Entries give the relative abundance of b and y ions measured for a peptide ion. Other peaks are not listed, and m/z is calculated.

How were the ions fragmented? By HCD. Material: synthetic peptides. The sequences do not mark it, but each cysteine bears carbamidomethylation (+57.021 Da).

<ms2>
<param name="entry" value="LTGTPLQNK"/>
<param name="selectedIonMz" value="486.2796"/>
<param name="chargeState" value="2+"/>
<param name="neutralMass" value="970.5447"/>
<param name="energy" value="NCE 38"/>
<mass>147.113 215.139 261.156 272.160 300.179 350.703 389.214 429.738 470.261 502.298 599.351 700.399 757.420 858.468</mass>
<rel_int>10 39 40 2 23 2 35 1 3 21 100 5 17 12</rel_int>
<assignment>"y1" "b2" "y2" "b3" "y5++" "y6++" "y3" "y8++" "b5" "y4" "y5" "y6" "y7" "y8"</assignment>
</ms2>

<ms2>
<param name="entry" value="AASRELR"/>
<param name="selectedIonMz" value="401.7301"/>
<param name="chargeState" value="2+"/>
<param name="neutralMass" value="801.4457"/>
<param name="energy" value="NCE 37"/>
<mass>143.081 175.119 287.177 288.203 330.693 366.212 386.215 417.246 515.257 628.341</mass>
<rel_int>12 100 1 85 2 2 10 30 12 4</rel_int>
<assignment>"b2" "y1" "y4++" "y2" "y5++" "y6++" "b4" "y3" "b5" "b6"</assignment>
</ms2>

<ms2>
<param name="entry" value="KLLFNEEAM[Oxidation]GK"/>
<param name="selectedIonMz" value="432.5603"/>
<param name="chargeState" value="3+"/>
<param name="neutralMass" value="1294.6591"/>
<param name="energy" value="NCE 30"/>
<mass>147.113 204.134 211.607 242.186 351.170 355.270 422.207 502.339 551.249 616.382 680.292 745.424 794.335</mass>
<rel_int>10 40 3 9 38 52 100 34 38 10 14 12 2</rel_int>
<assignment>"y1" "y2" "y4++" "b2" "y3" "b3" "y4" "b4" "y5" "b5" "y6" "b6" "y7"</assignment>
</ms2>

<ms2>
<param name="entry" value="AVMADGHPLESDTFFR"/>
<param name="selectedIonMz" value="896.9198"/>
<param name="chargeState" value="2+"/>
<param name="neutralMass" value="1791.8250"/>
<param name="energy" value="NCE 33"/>
<mass>171.113 175.119 302.153 322.187 373.190 469.256 545.239 556.275 570.303 624.804 653.315 682.298 685.330 710.828 746.347 811.867 861.401 892.435 901.405 1014.489 1021.477 1111.542 1223.536 1248.601 1305.622 1420.649 1491.686 1622.727</mass>
<rel_int>9 15 6 2 2 3 3 3 19 5 6 22 2 4 6 11 2 2 6 6 1 100 3 4 9 8 5 2</rel_int>
<assignment>"b2" "y1" "b3" "y2" "b4" "y3" "b6" "y9++" "y4" "y10++" "y11++" "b7" "y5" "y12++" "y13++" "y14++" "y15++" "b9" "y7" "y8" "b10" "y9" "b12" "y10" "y11" "y12" "y13" "y14"</assignment>
</ms2>

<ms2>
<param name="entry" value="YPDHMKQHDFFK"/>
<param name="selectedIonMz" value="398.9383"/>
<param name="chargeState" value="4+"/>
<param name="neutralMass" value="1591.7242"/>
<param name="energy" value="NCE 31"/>
<mass>147.113 261.123 294.181 347.171 360.848 384.835 406.534 411.201 441.250 444.877 475.248 477.228 519.235 540.768 556.277 609.298 650.282 666.811 693.336 821.394 949.489 1080.530</mass>
<rel_int>77 15 41 21 3 3 25 3 47 21 10 100 4 23 44 72 4 39 39 17 18 12</rel_int>
<assignment>"y1" "b2" "y2" "y5++" "y8+++" "b9+++" "y9+++" "y6++" "y3" "y10+++" "y7++" "y11+++" "b8++" "y8++" "y4" "y9++" "b10++" "y10++" "y5" "y6" "y7" "y8"</assignment>
</ms2>

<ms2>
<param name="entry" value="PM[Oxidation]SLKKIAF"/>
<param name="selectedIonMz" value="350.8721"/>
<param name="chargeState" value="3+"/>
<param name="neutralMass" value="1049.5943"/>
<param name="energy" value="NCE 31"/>
<mass>166.086 237.123 245.095 332.127 351.204 360.244 403.760 407.746 445.212 478.302 606.397</mass>
<rel_int>100 16 27 26 14 7 13 9 7 13 13</rel_int>
<assignment>"y1" "y2" "b2" "b3" "b6++" "y6++" "y7++" "b7++" "b4" "y4" "y5"</assignment>
</ms2>

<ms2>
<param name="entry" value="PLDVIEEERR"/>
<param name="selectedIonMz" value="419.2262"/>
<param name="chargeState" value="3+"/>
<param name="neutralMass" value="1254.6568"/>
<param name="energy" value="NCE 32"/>
<mass>166.114 175.119 211.144 230.635 295.156 326.171 331.220 359.678 416.220 425.239 460.263 465.754 523.267 579.809 589.305 718.348 831.432 930.500</mass>
<rel_int>7 19 6 8 8 8 13 3 14 3 3 58 100 90 4 6 4 1</rel_int>
<assignment>"y2++" "y1" "b2" "y3++" "y4++" "b3" "y2" "y5++" "y6++" "b4" "y3" "y7++" "y8++" "y9++" "y4" "y5" "y6" "y7"</assignment>
</ms2>